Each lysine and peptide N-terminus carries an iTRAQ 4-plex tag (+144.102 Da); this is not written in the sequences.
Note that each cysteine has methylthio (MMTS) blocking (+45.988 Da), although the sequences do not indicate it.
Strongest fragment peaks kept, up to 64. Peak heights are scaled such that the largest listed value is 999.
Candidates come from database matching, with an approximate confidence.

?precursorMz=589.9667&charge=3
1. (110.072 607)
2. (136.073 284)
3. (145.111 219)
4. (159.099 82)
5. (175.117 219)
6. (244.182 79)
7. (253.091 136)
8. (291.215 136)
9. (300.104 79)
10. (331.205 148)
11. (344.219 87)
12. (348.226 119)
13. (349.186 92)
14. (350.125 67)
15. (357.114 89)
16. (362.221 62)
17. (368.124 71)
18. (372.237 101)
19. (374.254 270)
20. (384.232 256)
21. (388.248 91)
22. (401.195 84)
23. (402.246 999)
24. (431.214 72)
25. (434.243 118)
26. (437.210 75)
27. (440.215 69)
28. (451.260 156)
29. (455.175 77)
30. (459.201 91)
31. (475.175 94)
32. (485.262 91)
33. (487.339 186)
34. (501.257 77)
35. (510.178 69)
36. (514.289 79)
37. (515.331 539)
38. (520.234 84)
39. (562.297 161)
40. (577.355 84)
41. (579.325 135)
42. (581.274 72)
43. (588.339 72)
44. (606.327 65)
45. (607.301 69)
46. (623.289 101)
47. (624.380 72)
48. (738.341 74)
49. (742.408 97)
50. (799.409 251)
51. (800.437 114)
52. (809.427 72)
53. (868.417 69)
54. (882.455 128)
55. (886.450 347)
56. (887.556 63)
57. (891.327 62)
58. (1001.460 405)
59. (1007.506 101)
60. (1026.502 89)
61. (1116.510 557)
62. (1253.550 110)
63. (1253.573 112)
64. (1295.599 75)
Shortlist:
1. VSAIHDDSGYQYLR (confidence 99%)
Chemical formula: C75[13C]3H118N21[15N]O25
Calculated mass: 1766.8709 Da
Explained intensity: 66%
Bonds covered: 12 of 13
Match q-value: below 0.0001
Protein match: SpoVR family protein (DN052_10850, A0A2W1KNQ6)
Taxon: Acidithiobacillus ferrooxidans
Stretches of unproven order: Y12-L13
What each peak is: imm H at 110.072; imm Y at 136.073; intact tag at 145.111; y1 at 175.117; b1 at 244.182; int(HD) at 253.091; b2 at 331.205; a3 at 374.254; b3-H2O at 384.232; b3 at 402.246; y3-NH3 at 434.243; y3 at 451.260; a4 at 487.339; b4 at 515.331; y4-NH3 at 562.297; y4 at 579.325; y6 at 799.409; y7-H2O at 868.417; b7 at 882.455; y7 at 886.450; y8 at 1001.460; b9 at 1026.502; y9 at 1116.510; y10 at 1253.550

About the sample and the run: The material is from Acidithiobacillus ferrooxidans ATCC 53993. Cells washed, sonicated; proteins precipitated, reduced (TCEP), alkylated (MMTS), trypsin-digested, iTRAQ 4-plex labelled (114 control, 115 adapted 100 mM CdSO4, 116 75 mM CdSO4 shock), pooled; nanoLC C18 250 min gradient, TripleTOF 5600 IDA. Experimental condition: strain: ATCC 53993; material: cells; itraq mix: control (114), adapted to 100 mM CdSO4 (115), 60 min shock in 75 mM CdSO4 (116). For digestion, trypsin was used. The instrument used was TripleTOF 5600.